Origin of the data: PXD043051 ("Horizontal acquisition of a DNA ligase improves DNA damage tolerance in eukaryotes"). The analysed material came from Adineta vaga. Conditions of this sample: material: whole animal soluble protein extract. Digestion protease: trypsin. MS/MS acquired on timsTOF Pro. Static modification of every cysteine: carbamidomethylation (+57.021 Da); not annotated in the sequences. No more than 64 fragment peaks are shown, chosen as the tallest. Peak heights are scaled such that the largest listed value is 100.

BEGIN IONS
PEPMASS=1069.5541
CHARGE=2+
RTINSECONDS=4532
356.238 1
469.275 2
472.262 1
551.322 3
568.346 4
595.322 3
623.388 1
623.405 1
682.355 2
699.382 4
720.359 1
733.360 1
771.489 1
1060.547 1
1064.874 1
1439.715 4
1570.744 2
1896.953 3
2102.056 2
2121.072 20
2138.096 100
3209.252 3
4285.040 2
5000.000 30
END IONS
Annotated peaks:
b4 469.275
b5-NH3 551.322
b5 568.346
y4 595.322
b6-NH3 682.355
b6 699.382
y11^2 720.359
parent-H2O^2 1060.547
y11 1439.715
y12 1570.744
y15 1896.953
parent 2138.096
Shortlist:
1. QLLNVMPEYNILDKYER [good]
Matched intensity: 67%
Observed mass: 2137.094 Da
Order not fixed by the main ion series: Q1-L2, L3-N4, P7-D13, K14-R17